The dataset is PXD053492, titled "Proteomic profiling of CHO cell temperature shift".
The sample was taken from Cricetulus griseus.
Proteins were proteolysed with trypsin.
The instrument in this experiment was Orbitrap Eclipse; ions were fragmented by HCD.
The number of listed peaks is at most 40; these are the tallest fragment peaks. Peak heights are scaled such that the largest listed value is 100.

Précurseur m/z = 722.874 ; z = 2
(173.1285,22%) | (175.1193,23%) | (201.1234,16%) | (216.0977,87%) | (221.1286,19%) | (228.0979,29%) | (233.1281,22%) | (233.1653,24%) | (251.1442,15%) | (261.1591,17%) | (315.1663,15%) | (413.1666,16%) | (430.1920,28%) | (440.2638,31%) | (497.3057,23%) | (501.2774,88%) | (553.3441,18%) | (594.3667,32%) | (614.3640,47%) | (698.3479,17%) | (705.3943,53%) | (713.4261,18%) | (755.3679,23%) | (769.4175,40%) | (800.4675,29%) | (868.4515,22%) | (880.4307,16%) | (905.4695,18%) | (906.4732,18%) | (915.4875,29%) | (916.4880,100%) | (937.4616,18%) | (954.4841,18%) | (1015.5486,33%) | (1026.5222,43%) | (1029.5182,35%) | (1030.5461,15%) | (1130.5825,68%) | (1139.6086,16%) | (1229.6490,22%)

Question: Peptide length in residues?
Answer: Residues: 13.

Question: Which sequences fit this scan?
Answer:
1. TNVDVFSELPAPR (99%)

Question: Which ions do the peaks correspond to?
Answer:
y1 175.1193
y4 440.2638
y5 553.3441
y7 769.4175
y8 916.4880
y9 1015.5486
y10 1130.5825
y11 1229.6490
b2 216.0977
b3 315.1663
b4 430.1920
b4-NH3 413.1666